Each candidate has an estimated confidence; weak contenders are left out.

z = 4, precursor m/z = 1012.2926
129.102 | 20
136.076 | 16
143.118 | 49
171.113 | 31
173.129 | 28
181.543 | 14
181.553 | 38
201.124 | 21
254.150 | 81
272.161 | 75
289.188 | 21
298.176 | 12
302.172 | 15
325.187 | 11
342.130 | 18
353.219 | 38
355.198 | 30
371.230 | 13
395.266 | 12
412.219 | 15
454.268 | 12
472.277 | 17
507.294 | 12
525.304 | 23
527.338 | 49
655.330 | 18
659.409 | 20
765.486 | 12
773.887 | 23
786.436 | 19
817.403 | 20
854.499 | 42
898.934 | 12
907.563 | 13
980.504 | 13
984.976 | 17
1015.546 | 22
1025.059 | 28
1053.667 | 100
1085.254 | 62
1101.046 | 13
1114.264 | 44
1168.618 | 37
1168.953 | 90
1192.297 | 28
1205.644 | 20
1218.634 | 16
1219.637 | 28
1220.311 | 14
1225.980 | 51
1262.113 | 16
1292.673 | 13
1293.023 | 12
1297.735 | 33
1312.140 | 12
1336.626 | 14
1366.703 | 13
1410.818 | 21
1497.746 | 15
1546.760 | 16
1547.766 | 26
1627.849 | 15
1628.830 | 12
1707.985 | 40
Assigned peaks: 1053.67 -> y9, 1168.95 -> y31^3 iso1, 254.15 -> b3-18, 272.16 -> b3, 1085.25 -> y29^3, 1225.98 -> y33^3, 143.12 -> a2, 527.34 -> y9^2, 1114.26 -> y30^3, 854.50 -> y15^2, 1707.99 -> y15, 353.22 -> b4-18, 1168.62 -> y31^3, 1297.74 -> y11, 171.11 -> b2, 355.20 -> int. KPE, 1025.06 -> y18^2, 1192.30 -> y32^3, 525.30 -> b6-18, 1410.82 -> y12, 201.12 -> y2-17, 289.19 -> y3, 129.10 -> y1-18, 659.41 -> y6, 655.33 -> int. PSLLED, 342.13 -> int. PED, 472.28 -> b5, 136.08 -> imm. Y, 302.17 -> int. TVT, 371.23 -> b4, 1366.70 -> b26-17^2, 765.49 -> int. PK[Propionyl]IKEI, 1628.83 -> b30-18^2, 454.27 -> b5-18, 395.27 -> int. PK[Propionyl]I, 298.18 -> int. SPL
Putative peptide: GITVTAYSPLGSPDRPWAKPEDPSLLEDPK[Propionyl]IKEIAAK (low, 40%)

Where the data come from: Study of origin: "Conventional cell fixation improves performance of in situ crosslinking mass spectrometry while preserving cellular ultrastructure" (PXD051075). The study's record names Escherichia coli and Homo sapiens. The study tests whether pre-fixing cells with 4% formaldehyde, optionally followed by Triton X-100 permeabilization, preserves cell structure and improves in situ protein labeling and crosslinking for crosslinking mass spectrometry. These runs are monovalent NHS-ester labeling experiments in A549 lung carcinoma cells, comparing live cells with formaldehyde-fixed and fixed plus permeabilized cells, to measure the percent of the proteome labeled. Experimental condition: strain: A549; material: cells; treatment: no fixation; dose: 1 mM labeling reagent; time: 30 min labeling; medium: Ham's F-12K with 10% FBS. Enzymatic digestion was performed using trypsin. The peptide ions were fragmented by HCD; the mass spectrometer was Orbitrap Eclipse.